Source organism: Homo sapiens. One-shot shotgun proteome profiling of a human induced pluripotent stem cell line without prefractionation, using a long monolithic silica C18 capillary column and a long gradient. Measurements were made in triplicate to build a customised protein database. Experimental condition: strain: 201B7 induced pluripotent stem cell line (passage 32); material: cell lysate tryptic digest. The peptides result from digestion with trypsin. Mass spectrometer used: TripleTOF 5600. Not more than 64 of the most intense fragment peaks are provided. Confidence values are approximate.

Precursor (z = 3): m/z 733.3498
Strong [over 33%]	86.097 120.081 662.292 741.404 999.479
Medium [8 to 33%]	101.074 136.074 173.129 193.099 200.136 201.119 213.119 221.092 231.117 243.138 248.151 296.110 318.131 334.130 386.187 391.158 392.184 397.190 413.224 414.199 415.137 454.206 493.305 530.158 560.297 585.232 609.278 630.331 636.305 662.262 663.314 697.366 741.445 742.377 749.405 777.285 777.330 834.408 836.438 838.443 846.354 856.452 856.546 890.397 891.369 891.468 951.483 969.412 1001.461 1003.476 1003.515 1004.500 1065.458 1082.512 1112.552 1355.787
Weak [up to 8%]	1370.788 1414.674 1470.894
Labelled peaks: 662.292 = y(6), 777.330 = y(7) +D, 890.397 = y(8) +L, 1003.476 = y(9) +L, 221.092 = b(2) +GY, 969.412 = b(8), 1082.512 = b(9) +L, 1065.458 = b(9)-NH3, 193.099 = a(2), 391.158 = int FDQ, 86.097 = imm. L/I, 120.081 = imm. F, 136.074 = imm. Y
Candidates:
  GYFDQMLNLILLDPSDDTK [0.90]
PTMs: none | Elemental formula: C98H152N22O33S | Calculated monoisotopic mass: 2197.0613 Da | Matched intensity: 32% | Bond coverage: 7 of 18 | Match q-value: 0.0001 | Protein's organism: Homo sapiens | Neutral mass: 2197.028 Da